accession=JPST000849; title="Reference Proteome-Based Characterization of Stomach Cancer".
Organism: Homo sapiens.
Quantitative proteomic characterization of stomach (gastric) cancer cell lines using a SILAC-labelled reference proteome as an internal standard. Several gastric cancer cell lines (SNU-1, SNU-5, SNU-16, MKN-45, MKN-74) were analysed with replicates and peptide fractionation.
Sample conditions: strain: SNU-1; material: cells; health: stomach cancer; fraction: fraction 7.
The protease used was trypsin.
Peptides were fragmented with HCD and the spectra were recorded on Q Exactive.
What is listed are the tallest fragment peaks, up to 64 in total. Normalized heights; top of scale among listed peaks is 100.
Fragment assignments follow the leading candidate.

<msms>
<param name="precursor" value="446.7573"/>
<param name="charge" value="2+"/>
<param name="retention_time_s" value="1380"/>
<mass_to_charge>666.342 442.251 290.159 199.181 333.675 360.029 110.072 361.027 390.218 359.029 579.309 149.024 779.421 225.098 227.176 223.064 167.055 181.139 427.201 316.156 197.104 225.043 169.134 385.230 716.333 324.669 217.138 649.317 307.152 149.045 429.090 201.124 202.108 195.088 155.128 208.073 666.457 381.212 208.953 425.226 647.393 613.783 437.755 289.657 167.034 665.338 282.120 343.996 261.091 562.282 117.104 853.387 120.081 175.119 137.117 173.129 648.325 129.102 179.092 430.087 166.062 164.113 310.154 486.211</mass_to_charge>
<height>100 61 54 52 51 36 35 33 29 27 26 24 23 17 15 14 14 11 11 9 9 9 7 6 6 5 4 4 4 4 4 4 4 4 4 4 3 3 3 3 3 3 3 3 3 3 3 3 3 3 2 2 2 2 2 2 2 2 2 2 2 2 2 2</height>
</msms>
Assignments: 181.139 is y1 +R(+6), 385.230 is y3 +GF, 442.251 is y4 +G, 579.309 is y5 +H, 290.159 is y5^2+, 666.342 is y6 +S, 333.675 is y6^2+, 779.421 is y7 +L, 390.218 is y7^2+, 227.176 is b2 +IL, 164.113 is y1-NH3, 425.226 is y4-NH3, 562.282 is y5-NH3, 648.325 is y6-H2O, 649.317 is y6-NH3, 324.669 is y6-H2O^2+, 381.212 is y7-H2O^2+, 199.181 is a2, 437.755 is prec-H2O^2+, 173.129 is internal-LS-CO, 195.088 is internal-HG, 197.104 is internal-SH-CO, 201.124 is internal-LS, 225.098 is internal-SH, 282.120 is internal-SHG, 110.072 is imm(H), 120.081 is imm(F)
Sequence: ILSHGGFR(+6)
P(correct): 99%
Could also be: -
Modifications: a heavy SILAC label on R8; Molecular formula: C34[13C]6H63N13O10; Calculated monoisotopic mass: 891.5022 Da; Precursor error: -2.4 ppm; Matched intensity: 67%; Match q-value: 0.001; From protein: Interleukin enhancer-binding factor 2 (ILF2, Q12905); Position in protein: 320-327; Taxon: Homo sapiens; Observed mass: 891.500 Da; Order taken from the database: G6-F7